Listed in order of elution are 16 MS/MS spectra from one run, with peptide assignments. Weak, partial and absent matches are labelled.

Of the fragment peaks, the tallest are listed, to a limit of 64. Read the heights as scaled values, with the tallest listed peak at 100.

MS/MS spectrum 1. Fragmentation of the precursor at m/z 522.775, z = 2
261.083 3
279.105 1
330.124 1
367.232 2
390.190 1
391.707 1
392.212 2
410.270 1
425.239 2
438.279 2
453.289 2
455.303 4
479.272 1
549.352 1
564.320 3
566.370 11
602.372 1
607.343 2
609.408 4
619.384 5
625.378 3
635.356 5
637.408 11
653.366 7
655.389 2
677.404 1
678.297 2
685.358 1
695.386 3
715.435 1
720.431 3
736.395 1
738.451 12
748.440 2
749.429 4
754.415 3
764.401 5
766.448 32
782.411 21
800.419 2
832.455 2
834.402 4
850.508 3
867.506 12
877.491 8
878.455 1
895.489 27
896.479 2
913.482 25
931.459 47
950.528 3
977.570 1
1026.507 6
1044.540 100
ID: IPRAKAEEM - near certain, 99%
Mods: none | Chemical formula: C44H77N13O14S | Calculated monoisotopic mass: 1043.5434 Da | Cleavages seen: 8 of 8 | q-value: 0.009 | From protein: Growth factor receptor-bound protein 2 (GRB2, P62993) | Neutral mass: 1043.535 Da
Assigned peaks: 261.083 (y2-H2O); 330.124 (int. AEE); 438.279 (b4); 453.289 (int. PRAK); 549.352 (b5-NH3); 566.370 (b5); 609.408 (a6); 619.384 (b6-H2O); 637.408 (b6); 653.366 (int. PRAKAE); 678.297 (y6); 738.451 (a7); 748.440 (b7-H2O); 749.429 (b7-NH3); 766.448 (b7); 834.402 (y7); 867.506 (a8); 877.491 (b8-H2O); 878.455 (b8-NH3); 895.489 (b8); 896.479 (b8 iso1); 931.459 (y8); 1044.540 (p)

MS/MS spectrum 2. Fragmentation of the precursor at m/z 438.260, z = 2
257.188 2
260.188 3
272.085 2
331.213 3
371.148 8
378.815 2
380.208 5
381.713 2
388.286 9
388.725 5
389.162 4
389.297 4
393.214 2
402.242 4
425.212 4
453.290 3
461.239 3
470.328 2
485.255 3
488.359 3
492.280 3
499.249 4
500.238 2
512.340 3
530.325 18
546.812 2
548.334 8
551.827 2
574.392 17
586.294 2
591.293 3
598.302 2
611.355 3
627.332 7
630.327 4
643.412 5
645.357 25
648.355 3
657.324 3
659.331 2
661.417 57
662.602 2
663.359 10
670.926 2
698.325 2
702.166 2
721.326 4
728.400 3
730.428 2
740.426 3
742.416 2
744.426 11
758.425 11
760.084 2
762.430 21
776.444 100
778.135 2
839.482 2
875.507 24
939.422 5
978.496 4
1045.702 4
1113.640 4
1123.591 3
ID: VDSSVKKI - near certain, 99%
Mods: none | Chemical formula: C38H70N10O13 | Calculated monoisotopic mass: 874.5124 Da | Cleavages seen: 6 of 7 | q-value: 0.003 | From protein: SPATS2-like protein (SPATS2L, Q9NUQ6) | Neutral mass: 874.505 Da
Assigned peaks: 331.213 (y6++); 371.148 (b4-H2O); 380.208 (y7-NH3++); 388.286 (y3); 388.725 (y7++); 389.162 (b4); 470.328 (y4-NH3); 574.392 (y5); 643.412 (y6-H2O); 661.417 (y6); 744.426 (b7); 758.425 (y7-H2O); 776.444 (y7); 875.507 (p)

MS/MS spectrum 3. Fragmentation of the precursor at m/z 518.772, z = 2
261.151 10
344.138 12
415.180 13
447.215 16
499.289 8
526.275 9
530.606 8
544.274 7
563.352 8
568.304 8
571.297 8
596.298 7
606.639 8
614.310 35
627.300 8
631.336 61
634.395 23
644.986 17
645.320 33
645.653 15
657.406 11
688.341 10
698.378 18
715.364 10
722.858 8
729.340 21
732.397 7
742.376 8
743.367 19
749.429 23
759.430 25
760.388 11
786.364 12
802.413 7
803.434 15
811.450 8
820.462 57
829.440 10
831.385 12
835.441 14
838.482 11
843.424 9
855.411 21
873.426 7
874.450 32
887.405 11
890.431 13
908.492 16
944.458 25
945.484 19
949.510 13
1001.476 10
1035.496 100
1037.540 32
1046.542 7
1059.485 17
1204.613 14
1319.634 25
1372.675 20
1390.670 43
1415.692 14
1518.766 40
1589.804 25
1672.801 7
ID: SEADARIFK - near certain, 99%
Mods: none | Chemical formula: C45H73N13O15 | Calculated monoisotopic mass: 1035.5349 Da | Cleavages seen: 7 of 8 | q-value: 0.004 | From protein: Interferon regulatory factor 7 (IRF7, Q92985) | Neutral mass: 1035.529 Da
Assigned peaks: 563.352 (y4); 634.395 (y5); 715.364 (a7); 732.397 (y6-NH3); 743.367 (b7); 749.429 (y6); 803.434 (y7-NH3); 820.462 (y7); 873.426 (b8-NH3); 890.431 (b8); 949.510 (y8)

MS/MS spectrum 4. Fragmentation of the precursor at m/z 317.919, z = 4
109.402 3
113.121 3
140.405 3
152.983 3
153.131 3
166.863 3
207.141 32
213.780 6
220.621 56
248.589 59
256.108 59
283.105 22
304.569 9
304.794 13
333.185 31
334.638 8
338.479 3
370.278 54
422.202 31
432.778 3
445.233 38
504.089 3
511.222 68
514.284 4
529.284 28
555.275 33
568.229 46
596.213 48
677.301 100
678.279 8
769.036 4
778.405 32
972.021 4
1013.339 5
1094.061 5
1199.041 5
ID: unknown
Neutral mass: 1267.647 Da

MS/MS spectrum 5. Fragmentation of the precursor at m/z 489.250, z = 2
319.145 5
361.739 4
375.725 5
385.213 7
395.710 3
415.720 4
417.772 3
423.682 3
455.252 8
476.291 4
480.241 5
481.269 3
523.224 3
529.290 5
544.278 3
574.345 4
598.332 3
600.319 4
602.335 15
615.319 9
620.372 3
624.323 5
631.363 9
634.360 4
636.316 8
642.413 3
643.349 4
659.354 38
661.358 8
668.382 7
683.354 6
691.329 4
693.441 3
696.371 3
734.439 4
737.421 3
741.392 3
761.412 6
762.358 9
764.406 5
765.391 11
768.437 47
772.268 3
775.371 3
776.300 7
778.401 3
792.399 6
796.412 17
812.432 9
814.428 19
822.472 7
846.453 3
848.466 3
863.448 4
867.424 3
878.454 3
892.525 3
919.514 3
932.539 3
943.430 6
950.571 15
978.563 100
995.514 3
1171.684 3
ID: GQRIFGHY - near certain, 98%
Mods: none | Chemical formula: C45H64N14O11 | Calculated monoisotopic mass: 976.4879 Da | Cleavages seen: 5 of 7 | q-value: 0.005 | From protein: Homeobox protein cut-like 1 (CUX1, P39880) | Neutral mass: 976.485 Da
Assigned peaks: 480.241 (p-H2O++); 523.224 (y4); 574.345 (a5); 602.335 (b5); 631.363 (a6); 659.354 (b6); 775.371 (y6-NH3); 778.401 (b7-H2O); 792.399 (y6); 796.412 (b7)

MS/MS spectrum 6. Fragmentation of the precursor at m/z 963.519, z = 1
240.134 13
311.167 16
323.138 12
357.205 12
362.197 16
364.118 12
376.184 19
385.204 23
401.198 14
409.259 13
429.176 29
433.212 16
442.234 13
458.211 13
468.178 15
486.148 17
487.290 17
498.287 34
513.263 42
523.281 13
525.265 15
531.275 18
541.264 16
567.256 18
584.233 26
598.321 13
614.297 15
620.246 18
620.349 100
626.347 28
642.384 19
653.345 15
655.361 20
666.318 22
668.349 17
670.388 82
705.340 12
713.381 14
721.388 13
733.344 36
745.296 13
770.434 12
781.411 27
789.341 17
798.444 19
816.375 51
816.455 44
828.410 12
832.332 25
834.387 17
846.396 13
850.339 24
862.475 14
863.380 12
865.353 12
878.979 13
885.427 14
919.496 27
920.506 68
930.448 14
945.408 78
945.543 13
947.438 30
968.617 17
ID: TLEGIRQF - very likely, 95%
Mods: none | Chemical formula: C43H70N12O13 | Calculated monoisotopic mass: 962.5185 Da | Cleavages seen: 5 of 7 | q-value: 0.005 | From protein: Eukaryotic initiation factor 4A-I (EIF4A1, P60842) | Neutral mass: 962.512 Da
Assigned peaks: 401.198 (b4); 620.349 (y5); 642.384 (a6); 670.388 (b6); 781.411 (b7-NH3); 798.444 (b7); 862.475 (y7)

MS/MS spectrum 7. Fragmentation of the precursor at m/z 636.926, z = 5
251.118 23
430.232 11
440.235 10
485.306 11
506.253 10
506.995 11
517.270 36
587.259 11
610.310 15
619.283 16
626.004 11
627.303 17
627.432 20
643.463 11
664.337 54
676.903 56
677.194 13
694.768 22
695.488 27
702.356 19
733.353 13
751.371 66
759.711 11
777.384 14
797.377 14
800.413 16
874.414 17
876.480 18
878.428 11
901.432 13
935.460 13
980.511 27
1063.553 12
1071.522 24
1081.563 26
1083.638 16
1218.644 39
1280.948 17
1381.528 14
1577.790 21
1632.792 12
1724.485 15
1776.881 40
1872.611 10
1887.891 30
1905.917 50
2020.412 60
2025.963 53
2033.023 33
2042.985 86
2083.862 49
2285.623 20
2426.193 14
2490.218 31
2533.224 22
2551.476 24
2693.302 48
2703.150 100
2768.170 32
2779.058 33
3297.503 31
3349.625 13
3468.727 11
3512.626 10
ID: no peptide assigned
Neutral mass: 3179.594 Da

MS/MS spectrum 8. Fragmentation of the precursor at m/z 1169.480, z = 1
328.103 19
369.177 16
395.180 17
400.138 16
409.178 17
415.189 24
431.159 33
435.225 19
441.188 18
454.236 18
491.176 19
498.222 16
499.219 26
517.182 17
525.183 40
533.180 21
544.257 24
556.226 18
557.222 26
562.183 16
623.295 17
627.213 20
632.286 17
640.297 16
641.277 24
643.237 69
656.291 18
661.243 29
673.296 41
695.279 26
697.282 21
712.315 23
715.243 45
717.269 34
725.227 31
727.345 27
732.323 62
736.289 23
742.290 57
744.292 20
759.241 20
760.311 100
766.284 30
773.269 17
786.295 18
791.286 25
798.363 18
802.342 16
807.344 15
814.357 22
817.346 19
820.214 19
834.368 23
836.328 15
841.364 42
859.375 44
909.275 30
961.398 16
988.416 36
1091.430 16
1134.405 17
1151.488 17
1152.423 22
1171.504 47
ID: WEDETVVEY - very likely, 90%
Mods: none | Chemical formula: C53H72N10O20 | Calculated monoisotopic mass: 1168.4924 Da | Cleavages seen: 5 of 8 | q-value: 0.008 | From protein: G-protein coupled receptor 65 (GPR65, Q8IYL9) | Neutral mass: 1168.473 Da
Assigned peaks: 431.159 (b3); 643.237 (b5-H2O); 661.243 (b5); 732.323 (a6); 742.290 (b6-H2O); 760.311 (b6); 841.364 (b7-H2O); 859.375 (b7); 988.416 (b8); 1151.488 (p-H2O)

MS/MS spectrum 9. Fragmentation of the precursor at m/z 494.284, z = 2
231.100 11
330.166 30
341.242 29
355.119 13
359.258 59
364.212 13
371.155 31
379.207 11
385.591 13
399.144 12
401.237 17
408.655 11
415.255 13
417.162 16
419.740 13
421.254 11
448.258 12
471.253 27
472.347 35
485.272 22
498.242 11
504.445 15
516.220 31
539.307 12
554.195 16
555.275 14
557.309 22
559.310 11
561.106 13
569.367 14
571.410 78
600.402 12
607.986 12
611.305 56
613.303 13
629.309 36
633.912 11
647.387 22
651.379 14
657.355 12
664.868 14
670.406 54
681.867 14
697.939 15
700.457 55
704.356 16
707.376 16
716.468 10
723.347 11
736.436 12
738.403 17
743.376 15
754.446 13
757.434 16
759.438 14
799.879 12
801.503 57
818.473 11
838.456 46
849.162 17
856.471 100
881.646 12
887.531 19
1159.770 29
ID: GETEVLKVI - near certain, 98%
Mods: none | Chemical formula: C44H78N10O15 | Calculated monoisotopic mass: 986.5648 Da | Cleavages seen: 7 of 8 | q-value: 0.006 | From protein: Ribosome biogenesis protein NSA2 homolog (NSA2, O95478) | Neutral mass: 986.553 Da
Assigned peaks: 231.100 (int. ET); 330.166 (int. TEV); 359.258 (y3); 379.207 (b7++); 399.144 (b4-H2O); 417.162 (b4); 419.740 (b8-H2O++); 472.347 (y4); 485.272 (p-H2O++); 516.220 (b5); 571.410 (y5); 611.305 (b6-H2O); 629.309 (b6); 700.457 (y6); 801.503 (y7); 838.456 (b8-H2O); 856.471 (b8)

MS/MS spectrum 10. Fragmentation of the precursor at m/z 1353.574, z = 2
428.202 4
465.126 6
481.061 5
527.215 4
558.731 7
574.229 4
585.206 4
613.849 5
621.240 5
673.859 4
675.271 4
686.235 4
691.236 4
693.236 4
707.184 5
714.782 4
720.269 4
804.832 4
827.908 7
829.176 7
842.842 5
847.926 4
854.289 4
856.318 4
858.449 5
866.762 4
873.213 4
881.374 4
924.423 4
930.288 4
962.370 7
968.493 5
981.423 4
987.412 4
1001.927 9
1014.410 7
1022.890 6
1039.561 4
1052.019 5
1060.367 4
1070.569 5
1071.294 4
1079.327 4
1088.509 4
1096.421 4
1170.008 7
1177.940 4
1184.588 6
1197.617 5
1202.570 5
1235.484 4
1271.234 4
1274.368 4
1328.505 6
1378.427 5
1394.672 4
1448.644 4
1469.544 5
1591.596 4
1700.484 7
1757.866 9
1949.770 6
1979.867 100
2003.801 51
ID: no peptide assigned
Neutral mass: 2705.133 Da

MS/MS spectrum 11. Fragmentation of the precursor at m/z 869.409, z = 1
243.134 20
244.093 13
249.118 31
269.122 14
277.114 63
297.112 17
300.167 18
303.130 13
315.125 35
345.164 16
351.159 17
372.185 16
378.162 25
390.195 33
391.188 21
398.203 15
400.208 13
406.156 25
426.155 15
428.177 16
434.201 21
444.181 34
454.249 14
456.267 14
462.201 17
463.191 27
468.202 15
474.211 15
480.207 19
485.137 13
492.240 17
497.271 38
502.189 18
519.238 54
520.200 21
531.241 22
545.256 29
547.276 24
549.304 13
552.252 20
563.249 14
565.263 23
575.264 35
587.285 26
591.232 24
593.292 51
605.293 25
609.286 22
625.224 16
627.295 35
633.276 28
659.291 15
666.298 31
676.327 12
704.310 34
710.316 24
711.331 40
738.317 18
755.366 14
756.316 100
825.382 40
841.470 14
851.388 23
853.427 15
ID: FEIEGGAF - very likely, 90%
Mods: none | Chemical formula: C41H56N8O13 | Calculated monoisotopic mass: 868.3967 Da | Cleavages seen: 5 of 7 | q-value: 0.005 | From protein: Transforming growth factor beta activator LRRC33 (NRROS, Q86YC3) | Neutral mass: 868.402 Da
Assigned peaks: 244.093 (int. EGG); 249.118 (a2); 277.114 (b2); 315.125 (int. EGGA); 351.159 (y4); 390.195 (b3); 462.201 (y5-H2O); 480.207 (y5); 519.238 (b4); 575.264 (y6-H2O); 593.292 (y6); 633.276 (b6); 676.327 (a7); 704.310 (b7); 851.388 (p-H2O)

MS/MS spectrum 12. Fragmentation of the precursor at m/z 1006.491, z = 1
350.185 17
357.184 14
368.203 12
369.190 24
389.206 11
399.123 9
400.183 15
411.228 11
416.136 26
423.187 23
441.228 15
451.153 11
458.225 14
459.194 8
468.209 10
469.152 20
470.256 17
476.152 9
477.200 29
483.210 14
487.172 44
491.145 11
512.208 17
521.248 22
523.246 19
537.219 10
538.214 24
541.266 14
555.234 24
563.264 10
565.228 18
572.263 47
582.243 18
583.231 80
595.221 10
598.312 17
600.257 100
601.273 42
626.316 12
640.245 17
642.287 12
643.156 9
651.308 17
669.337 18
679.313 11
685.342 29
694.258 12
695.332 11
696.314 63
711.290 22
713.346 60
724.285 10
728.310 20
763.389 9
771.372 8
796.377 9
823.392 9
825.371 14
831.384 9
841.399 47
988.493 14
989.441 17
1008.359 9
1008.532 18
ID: NEGDALLQF - very likely, 90%
Mods: none | Chemical formula: C44H67N11O16 | Calculated monoisotopic mass: 1005.4767 Da | Cleavages seen: 6 of 8 | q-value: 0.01 | From protein: FAS-associated factor 1 (FAF1, Q9UNN5) | Neutral mass: 1005.484 Da
Assigned peaks: 416.136 (b4); 487.172 (b5); 572.263 (a6); 582.243 (b6-H2O); 583.231 (b6-NH3); 600.257 (b6); 685.342 (a7); 695.332 (b7-H2O); 696.314 (b7-NH3); 713.346 (b7); 763.389 (y7); 823.392 (b8-H2O); 841.399 (b8); 989.441 (p-NH3)

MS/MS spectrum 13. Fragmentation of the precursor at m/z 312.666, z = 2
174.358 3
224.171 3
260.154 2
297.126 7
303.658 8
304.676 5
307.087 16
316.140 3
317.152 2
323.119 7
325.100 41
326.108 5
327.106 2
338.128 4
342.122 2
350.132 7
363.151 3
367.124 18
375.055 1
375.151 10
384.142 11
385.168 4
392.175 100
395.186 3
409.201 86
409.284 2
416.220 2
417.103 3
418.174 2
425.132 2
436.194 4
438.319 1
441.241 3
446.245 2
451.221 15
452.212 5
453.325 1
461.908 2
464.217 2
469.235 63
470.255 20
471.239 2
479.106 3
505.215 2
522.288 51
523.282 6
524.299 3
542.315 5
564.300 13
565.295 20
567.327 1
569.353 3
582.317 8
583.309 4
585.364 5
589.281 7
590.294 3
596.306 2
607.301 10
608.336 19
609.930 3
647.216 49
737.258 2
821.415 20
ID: not identified
Neutral mass: 623.317 Da

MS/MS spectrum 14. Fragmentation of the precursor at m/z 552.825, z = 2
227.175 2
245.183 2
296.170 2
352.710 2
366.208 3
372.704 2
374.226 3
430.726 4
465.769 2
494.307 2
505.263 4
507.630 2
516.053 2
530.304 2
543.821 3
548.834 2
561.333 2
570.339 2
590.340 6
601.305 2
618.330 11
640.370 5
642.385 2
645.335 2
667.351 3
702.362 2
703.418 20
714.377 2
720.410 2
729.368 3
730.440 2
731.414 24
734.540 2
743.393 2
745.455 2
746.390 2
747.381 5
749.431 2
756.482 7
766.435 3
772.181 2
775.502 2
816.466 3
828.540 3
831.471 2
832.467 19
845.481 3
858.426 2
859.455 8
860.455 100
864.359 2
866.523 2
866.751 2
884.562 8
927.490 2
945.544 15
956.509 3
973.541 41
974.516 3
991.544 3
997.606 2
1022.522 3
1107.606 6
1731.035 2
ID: YPLLLMELL - toss-up, 55%; IFNLSRELL - long shot, 20%
Another sequence also explains some of the peaks.
Neutral mass: 1103.635 Da
Assigned peaks for the first candidate: 227.175 (y2-H2O); 245.183 (y2); 374.226 (y3); 505.263 (y4); 543.821 (p-H2O++); 618.330 (y5); 703.418 (a6); 731.414 (b6); 832.467 (a7); 860.455 (b7); 945.544 (a8); 973.541 (b8)

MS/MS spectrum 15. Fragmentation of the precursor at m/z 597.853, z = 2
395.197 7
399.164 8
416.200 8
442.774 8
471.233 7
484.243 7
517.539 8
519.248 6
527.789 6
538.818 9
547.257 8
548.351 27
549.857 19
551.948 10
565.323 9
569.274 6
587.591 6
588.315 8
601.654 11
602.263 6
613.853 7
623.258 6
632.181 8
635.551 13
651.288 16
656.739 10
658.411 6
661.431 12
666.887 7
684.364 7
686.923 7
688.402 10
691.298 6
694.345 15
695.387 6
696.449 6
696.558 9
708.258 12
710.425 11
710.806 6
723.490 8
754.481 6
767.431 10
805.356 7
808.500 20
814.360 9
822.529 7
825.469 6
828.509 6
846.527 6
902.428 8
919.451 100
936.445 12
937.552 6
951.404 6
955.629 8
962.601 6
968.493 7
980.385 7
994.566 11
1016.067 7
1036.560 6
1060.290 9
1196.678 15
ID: none found
Neutral mass: 1193.691 Da

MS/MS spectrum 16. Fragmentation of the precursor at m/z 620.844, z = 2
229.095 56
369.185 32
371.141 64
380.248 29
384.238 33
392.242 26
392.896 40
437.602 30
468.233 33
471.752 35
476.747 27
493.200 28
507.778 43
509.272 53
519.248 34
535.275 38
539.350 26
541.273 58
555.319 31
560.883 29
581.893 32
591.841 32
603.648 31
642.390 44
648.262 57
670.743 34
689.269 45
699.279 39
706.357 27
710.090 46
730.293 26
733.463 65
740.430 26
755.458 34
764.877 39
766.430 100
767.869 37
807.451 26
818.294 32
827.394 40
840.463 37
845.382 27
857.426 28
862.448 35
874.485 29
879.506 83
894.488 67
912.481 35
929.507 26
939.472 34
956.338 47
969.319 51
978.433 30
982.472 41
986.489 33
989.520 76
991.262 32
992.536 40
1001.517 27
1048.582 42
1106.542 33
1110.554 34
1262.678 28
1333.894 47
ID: unassigned
Neutral mass: 1239.673 Da

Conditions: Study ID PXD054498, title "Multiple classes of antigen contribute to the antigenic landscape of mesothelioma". Taxonomy: Homo sapiens. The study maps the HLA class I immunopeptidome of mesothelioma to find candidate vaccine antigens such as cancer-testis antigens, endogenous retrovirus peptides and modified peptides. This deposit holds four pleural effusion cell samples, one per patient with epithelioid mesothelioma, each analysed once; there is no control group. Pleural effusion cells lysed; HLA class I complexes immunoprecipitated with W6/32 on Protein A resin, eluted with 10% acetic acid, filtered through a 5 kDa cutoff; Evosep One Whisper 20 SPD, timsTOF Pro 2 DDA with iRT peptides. Sample details: material: pleural effusion cells; clinical group: epithelioid malignant pleural mesothelioma; extract: HLA class I peptides (W6/32 immunoprecipitation). No protease step here; the peptides were measured undigested. Run on Bruker Daltonics timsTOF series.